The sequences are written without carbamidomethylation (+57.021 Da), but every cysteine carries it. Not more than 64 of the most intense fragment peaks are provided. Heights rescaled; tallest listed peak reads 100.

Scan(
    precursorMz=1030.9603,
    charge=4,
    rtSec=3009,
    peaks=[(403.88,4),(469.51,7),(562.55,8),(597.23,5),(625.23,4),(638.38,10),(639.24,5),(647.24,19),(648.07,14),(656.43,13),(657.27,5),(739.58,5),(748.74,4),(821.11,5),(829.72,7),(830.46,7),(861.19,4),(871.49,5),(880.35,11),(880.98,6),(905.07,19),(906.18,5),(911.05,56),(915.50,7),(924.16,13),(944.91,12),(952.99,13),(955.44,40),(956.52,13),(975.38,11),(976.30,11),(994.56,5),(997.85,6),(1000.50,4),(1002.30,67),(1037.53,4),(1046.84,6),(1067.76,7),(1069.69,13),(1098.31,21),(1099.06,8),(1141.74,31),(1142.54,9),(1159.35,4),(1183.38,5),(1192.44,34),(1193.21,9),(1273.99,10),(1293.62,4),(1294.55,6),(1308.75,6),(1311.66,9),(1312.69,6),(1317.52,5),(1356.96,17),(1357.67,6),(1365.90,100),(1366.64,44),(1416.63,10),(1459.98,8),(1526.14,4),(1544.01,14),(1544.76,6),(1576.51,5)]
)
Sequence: none found
Neutral mass: 4119.812 Da

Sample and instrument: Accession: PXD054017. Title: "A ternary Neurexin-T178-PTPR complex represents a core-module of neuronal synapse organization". The study covers Mus musculus and Rattus norvegicus. Sample conditions: material: brain membrane fraction; treatment: affinity purification with anti-NXPH1; method: Orbitrap Elite, CID top10. The digest was prepared with trypsin. For these spectra the fragmentation method was CID. Fragment tolerance: 0.5 m/z.